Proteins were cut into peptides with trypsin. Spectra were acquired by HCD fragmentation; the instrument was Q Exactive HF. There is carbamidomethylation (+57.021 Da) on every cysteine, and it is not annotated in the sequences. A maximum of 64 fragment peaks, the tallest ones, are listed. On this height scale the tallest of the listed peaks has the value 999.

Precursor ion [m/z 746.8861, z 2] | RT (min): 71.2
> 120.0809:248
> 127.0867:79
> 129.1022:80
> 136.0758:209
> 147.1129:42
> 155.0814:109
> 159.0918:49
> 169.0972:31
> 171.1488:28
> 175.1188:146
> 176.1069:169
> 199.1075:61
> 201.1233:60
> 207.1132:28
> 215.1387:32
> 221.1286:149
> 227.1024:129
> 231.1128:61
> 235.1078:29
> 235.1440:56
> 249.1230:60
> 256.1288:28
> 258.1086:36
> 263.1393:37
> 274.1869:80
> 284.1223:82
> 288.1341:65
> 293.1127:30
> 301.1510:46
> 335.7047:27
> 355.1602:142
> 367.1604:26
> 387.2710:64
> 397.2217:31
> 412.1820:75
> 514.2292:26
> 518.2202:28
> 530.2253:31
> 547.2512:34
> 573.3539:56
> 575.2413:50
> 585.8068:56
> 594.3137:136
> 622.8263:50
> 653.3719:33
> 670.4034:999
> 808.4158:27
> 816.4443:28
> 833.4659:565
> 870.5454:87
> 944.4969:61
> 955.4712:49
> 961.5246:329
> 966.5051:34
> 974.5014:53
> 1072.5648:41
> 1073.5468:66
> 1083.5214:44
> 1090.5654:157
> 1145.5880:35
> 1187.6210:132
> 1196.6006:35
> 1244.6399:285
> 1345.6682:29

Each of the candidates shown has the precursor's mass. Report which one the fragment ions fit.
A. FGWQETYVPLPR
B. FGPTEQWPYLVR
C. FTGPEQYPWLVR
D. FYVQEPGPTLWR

C. A count of matched b and y ions gives 2 for A, 7 for B, 13 for C and 2 for D.

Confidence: 90%
Peak assignments: [(120.08, "F immonium"), (127.09, "internal-GP-CO"), (136.08, "Y immonium"), (155.08, "internal-GP"), (159.09, "W immonium"), (175.12, "y1"), (199.11, "internal-PE-CO"), (221.13, "a2"), (227.10, "internal-PE"), (231.11, "b2-H2O"), (249.12, "b2"), (256.13, "internal-TGP"), (258.11, "internal-EQ"), (274.19, "y2"), (284.12, "internal-GPE"), (288.13, "b3-H2O"), (355.16, "internal-PEQ"), (387.27, "y3"), (397.22, "internal-PWL"), (412.18, "internal-GPEQ"), (514.23, "b5-H2O"), (518.22, "internal-PEQY"), (573.35, "y4"), (594.31, "y9^2"), (622.83, "y10^2"), (653.37, "y5-NH3"), (670.40, "y5"), (816.44, "y6-NH3"), (833.47, "y6"), (944.50, "y7-NH3"), (961.52, "y7"), (1072.56, "y8-H2O"), (1073.55, "y8-NH3"), (1090.57, "y8"), (1187.62, "y9"), (1244.64, "y10")]